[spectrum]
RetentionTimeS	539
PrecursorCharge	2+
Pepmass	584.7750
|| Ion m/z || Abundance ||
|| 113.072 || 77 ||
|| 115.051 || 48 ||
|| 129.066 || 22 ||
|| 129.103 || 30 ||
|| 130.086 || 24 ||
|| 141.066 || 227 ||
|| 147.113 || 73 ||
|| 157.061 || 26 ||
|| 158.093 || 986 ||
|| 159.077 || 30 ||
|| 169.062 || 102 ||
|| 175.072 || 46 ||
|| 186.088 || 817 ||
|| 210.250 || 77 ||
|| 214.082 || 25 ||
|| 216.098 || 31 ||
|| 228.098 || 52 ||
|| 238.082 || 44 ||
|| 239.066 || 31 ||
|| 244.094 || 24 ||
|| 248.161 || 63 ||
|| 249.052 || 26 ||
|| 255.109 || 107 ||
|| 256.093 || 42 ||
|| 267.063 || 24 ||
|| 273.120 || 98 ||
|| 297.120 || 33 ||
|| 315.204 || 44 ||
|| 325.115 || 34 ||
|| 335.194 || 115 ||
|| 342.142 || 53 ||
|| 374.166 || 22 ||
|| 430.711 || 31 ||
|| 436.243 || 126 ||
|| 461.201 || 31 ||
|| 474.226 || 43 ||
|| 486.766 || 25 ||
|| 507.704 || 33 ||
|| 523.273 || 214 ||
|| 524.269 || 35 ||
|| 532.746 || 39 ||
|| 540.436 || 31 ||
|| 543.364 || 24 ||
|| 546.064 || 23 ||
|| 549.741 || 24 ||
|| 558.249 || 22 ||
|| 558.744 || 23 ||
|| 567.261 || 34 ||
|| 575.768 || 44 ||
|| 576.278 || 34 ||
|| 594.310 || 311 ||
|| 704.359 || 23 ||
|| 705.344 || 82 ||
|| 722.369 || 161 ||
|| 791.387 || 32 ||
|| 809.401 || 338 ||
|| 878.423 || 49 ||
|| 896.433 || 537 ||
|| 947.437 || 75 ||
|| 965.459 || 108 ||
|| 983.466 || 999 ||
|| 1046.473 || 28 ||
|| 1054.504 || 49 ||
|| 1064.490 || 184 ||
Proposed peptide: NASSSQASTSTK, 99%
Theoretical neutral mass: 1167.5368 Da; Precursor mass error: -1.1 ppm; Share of listed intensity explained: 82%; Precursor neutral mass: 1167.535 Da
Peak labels: y1-H2O 129.103, y1-NH3 130.086, AS-H2O internal 141.066, y1 147.113, SS-H2O internal 157.061, a2 158.093, AS internal 159.077, b2-NH3 169.062, SS internal 175.072, b2 186.088, SQ internal 216.098, y2 248.161, b3-H2O 255.109, b3-NH3 256.093, b3 273.120, y3 335.194, b4-H2O 342.142, SSQA internal 374.166, y4 436.243, y5 523.273, p-H2O(2+) 575.768, y6 594.310, y7-H2O 704.359, y7-NH3 705.344, y7 722.369, y8-H2O 791.387, y8 809.401, y9-H2O 878.423, y9 896.433, y10-H2O 965.459, y10 983.466, y11 1054.504

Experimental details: The sample was prepared from Homo sapiens. The proteins had been digested by trypsin. Fragment spectra were generated by HCD and measured on LTQ Orbitrap.